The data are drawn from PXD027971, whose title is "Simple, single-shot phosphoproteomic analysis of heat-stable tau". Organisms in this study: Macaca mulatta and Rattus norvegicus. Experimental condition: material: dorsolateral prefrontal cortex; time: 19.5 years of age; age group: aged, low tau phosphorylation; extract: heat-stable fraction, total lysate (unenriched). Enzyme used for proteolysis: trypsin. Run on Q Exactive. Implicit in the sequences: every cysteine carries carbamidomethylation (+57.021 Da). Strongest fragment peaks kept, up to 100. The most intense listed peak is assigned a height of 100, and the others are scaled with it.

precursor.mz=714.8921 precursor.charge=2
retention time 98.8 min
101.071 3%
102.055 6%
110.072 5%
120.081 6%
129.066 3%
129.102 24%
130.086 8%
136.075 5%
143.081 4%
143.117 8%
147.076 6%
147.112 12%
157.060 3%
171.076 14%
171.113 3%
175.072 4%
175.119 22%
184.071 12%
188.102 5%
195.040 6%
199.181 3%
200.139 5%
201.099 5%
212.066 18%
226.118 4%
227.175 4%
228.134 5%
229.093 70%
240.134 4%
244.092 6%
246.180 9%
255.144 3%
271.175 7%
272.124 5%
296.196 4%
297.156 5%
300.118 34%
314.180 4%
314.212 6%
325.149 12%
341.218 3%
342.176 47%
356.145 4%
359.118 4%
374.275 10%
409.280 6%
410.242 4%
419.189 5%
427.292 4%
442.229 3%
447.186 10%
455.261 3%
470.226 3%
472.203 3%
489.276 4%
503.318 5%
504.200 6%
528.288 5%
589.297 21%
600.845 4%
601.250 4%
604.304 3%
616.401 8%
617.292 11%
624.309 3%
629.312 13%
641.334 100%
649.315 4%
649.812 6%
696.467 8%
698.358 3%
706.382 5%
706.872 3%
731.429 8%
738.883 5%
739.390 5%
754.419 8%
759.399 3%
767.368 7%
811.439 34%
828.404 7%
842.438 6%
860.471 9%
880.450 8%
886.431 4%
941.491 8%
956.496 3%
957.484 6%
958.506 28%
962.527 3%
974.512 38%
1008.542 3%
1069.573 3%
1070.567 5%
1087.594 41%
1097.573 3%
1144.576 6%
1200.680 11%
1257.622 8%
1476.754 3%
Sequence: NNLLNEDLEKVK
Match confidence: good, 90%
PTMs: none
Precursor mass error: +5.3 ppm
Bond coverage: 10 of 11
Protein match: Protein kinase C and casein kinase substrate in neurons protein 1 (PACSIN1, G7MRS0)
Location: 103-114
What each peak is:
| m/z | ion |
|---|---|
| 147.112 | y1 |
| 246.180 | y2 |
| 374.275 | y3 |
| 503.318 | y4 |
| 616.401 | y5 |
| 731.429 | y6 |
| 860.471 | y7 |
| 974.512 | y8 |
| 1087.594 | y9 |
| 1200.680 | y10 |
| 600.845 | y10++ |
| 229.093 | b2 |
| 342.176 | b3 |
| 455.261 | b4 |
| 129.102 | y1-H2O |
| 130.086 | y1-NH3 |
| 956.496 | y8-H2O |
| 957.484 | y8-NH3 |
| 1070.567 | y9-NH3 |
| 212.066 | b2-NH3 |
| 325.149 | b3-NH3 |
| 201.099 | a2 |
| 314.180 | a3 |
| 341.218 | int(NLL) |
| 359.118 | int(NED) |
| 472.203 | int(LNED) |
| 102.055 | E immonium |